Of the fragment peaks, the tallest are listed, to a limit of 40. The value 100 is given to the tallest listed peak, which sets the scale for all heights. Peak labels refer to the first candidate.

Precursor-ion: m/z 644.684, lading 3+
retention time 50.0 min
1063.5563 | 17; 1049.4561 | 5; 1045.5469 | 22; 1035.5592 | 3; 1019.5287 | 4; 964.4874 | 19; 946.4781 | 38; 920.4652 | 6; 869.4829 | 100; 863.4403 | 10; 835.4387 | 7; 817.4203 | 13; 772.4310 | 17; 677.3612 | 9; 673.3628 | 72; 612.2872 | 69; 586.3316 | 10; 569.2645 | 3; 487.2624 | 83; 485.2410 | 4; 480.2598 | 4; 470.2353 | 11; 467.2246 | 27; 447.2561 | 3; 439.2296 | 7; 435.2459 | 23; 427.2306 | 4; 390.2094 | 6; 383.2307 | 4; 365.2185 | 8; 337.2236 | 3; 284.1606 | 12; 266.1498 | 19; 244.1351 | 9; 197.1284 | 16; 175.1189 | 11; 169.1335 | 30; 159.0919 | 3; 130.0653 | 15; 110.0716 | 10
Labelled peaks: y1 +R at 175.1189, y4 +GGT at 390.2094, y5 +P at 487.2624, y5^2 at 244.1351, y6 +V at 586.3316, y7 +S at 673.3628, y8 +V at 772.4310, y9 +P at 869.4829, y9^2 at 435.2459, b4 at 467.2246, b6 +PL at 677.3612, b7 +W at 863.4403, b8 +T at 964.4874, b9 +V at 1063.5563, y5-NH3 at 470.2353, b8-H2O at 946.4781, b9-H2O at 1045.5469, a4 at 439.2296, a9 at 1035.5592, int VP-CO at 169.1335, int VP at 197.1284, int PVS-H2O at 266.1498, int PVS at 284.1606, int VPVS at 383.2307, imm H at 110.0716, imm W at 159.0919
Sequence: N[Deamidated]TLHPLWTVPVSVPGGTR, 99%
Elemental formula: C88H138N24O25
Cleavages seen: 11 of 17
From protein: Carbonic anhydrase 5A, mitochondrial (CA5A, P35218)
Residues: 46-63
Measured neutral mass: 1931.030 Da

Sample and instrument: Derived from Homo sapiens. Fragmented by HCD.